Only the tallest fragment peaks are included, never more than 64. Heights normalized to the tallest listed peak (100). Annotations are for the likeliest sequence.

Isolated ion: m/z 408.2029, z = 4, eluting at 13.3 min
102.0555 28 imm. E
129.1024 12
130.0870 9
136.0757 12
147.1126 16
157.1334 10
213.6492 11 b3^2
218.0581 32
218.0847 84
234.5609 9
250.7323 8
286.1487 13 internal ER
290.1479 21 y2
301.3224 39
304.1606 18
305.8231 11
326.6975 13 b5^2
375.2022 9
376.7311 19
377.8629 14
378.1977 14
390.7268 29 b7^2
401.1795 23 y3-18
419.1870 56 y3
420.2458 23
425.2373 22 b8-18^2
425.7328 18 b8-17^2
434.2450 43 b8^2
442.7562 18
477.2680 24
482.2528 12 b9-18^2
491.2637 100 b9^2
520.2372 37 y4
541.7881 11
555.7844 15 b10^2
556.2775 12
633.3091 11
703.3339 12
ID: LRRPEGASNETERD [very high]
PTMs: none
Chemical formula: C64H108N24O26
Calculated monoisotopic mass: 1628.7867 Da
Precursor error: -2.6 ppm
Share of listed intensity explained: 51%
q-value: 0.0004
Organism: Mus musculus
Order not fixed by the main ion series: L1-R3, P4-E5, G6-A7, R13-D14

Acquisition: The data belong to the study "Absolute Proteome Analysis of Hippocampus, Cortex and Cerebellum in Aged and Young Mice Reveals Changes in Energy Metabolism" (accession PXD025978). Derived from Mus musculus. Sample conditions: strain: C57BL/10J; extract: SDS lysate, MED FASP LysC and trypsin digest. Enzyme used for proteolysis: trypsin. The fragmentation method was HCD, and the measurements were made on Q Exactive HF.